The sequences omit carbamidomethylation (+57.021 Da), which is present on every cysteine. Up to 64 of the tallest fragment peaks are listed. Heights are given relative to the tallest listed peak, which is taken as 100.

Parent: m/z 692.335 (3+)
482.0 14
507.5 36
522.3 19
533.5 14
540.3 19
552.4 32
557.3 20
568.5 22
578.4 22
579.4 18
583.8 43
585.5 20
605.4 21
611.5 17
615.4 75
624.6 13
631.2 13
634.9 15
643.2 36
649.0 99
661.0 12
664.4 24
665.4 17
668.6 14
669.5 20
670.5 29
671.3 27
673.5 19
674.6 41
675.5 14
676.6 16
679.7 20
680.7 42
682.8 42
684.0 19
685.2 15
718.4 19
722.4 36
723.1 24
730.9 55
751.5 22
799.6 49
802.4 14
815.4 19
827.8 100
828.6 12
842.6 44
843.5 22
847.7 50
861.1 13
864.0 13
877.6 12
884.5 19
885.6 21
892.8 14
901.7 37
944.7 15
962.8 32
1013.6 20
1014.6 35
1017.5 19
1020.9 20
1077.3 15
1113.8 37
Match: LYIS[Phospho]GHDPGLT[Phospho]FGIRLR 65%; AEDNADTLALVFEAPNQEK 10%
The fragments do not clearly separate these candidates.
Assignments (first sequence): 605.4 [y10++], 557.3 [y4 or b4]

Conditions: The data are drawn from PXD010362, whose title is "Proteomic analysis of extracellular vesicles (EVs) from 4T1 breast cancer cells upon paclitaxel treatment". Sample origin: Mus musculus. The sample: strain: 4T1; material: extracellular vesicles; treatment: vehicle (cremophor); time: 72 h; medium: EV-depleted medium with 5% FBS. The mass spectrometer was LTQ Orbitrap Elite. Fragment tolerance: 0.5 m/z.